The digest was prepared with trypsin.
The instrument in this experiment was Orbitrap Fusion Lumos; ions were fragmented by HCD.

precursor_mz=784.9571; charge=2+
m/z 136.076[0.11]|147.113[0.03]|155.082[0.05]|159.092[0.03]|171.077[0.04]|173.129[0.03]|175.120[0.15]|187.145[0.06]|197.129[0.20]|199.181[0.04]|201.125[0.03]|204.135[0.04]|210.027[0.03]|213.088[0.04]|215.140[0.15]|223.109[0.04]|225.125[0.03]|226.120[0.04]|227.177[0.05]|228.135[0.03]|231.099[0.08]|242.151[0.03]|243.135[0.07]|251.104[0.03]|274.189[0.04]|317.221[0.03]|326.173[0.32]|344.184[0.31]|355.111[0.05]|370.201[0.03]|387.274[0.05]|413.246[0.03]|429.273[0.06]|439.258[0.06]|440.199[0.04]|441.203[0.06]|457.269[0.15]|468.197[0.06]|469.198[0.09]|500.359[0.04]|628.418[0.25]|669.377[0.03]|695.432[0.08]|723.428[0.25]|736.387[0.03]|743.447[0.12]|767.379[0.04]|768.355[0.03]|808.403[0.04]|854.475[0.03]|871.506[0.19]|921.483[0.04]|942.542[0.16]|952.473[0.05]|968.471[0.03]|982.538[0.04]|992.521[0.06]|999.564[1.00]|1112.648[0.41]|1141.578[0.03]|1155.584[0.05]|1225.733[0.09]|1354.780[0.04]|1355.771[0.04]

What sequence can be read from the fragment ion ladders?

At charge 2+, a precursor m/z of 784.9571 gives a neutral mass of 1567.900 Da.

Here is the y series, read from the C-terminus and starting from water plus a proton (19.018):
y1 175.120: +156.102 = R
y2 274.189: +99.069 = V
y3 387.274: +113.085 = L/I
y4 500.359: +113.085 = L/I
y(n) 628.418: +128.059 = maybe Q, or A + G; order not shown
y(n) 743.447: +115.029 = D
y(n) 871.506: +128.059 = Q
y(n) 942.542: +71.036 = A
y(n) 999.564: +57.022 = G
y(n) 1112.648: +113.084 = L/I
y(n) 1225.733: +113.085 = L/I
y(n) 1354.780: +129.047 = E
Remainder from the last y ion to MH+: 214.13 = maybe L/I + T; order not shown

The b ions, taken from the N-terminus, build up from a proton (1.007):
b2 215.140: +214.133 = maybe L/I + T; order not shown
b3 344.184: +129.044 = E
b4 457.269: +113.085 = L/I

Sequence with mass gaps: {214.133}ELLGAQD{128.059}LLVR. L = Leu or Ile.

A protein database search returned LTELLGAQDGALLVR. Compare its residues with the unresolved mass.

- LT: calculated 214.132, observed 214.133
- GA: calculated 128.059, observed 128.059
Whole peptide: calculated 1567.893 Da, measured 1567.900.

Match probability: 0.99
Annotated peaks:
999.564  y10
1112.648  y11
326.173  b3-H2O
344.184  b3
628.418  y6
197.129  b2-H2O
871.506  y8
942.542  y9
175.120  y1
215.140  b2
457.269  b4
743.447  y7
1225.733  y12
231.099  internal TE
243.135  internal EL
187.145  a2
439.258  b4-H2O
429.273  a4
227.177  internal LL
387.274  y3
199.181  internal LL-CO
1354.780  y13
982.538  y10-NH3
213.088  internal TE-H2O
274.189  y2
500.359  y4
242.151  internal LGA
225.125  internal EL-H2O
413.246  internal ELLG
669.377  y13-NH3++
854.475  y8-NH3